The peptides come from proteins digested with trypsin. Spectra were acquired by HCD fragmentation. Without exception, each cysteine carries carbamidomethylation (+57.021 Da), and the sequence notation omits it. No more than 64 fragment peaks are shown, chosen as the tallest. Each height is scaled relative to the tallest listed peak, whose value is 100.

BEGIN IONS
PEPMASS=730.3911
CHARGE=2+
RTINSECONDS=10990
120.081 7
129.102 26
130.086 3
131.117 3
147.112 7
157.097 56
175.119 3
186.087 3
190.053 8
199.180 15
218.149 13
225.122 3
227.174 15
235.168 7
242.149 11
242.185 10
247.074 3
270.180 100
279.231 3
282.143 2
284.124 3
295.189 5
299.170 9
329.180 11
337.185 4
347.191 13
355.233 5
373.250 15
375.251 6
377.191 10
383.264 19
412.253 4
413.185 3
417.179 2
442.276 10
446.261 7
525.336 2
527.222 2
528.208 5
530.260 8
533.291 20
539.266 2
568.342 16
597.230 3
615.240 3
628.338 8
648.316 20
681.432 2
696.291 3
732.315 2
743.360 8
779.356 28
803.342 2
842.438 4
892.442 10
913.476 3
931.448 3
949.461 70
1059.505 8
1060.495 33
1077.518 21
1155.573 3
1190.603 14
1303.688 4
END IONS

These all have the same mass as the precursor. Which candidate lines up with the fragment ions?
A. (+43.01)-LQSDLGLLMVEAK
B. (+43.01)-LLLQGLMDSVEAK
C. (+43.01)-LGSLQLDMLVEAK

Best fit: B
Matched ions (b and y): 6 for A, 18 for B and 6 for C.

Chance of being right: 99%
Assigned peaks:
ion	m/z
a1	129.102
y1-17	130.086
y1	147.112
b1	157.097
internal QG	186.087
internal LL-28	199.180
y2	218.149
internal LL	227.174
internal LQ	242.149
a2	242.185
internal MD	247.074
b2	270.180
internal LQG	299.170
y3-18	329.180
y3	347.191
internal LLQ	355.233
b3	383.264
internal LLQG	412.253
internal GLMD	417.179
y4	446.261
y10-18^2+	530.260
y5	533.291
y10^2+	539.266
b5	568.342
y6	648.316
b6	681.432
y7	779.356
y8	892.442
y9-18	931.448
y9	949.461
y10-18	1059.505
y10-17	1060.495
y10	1077.518
y11	1190.603
y12	1303.688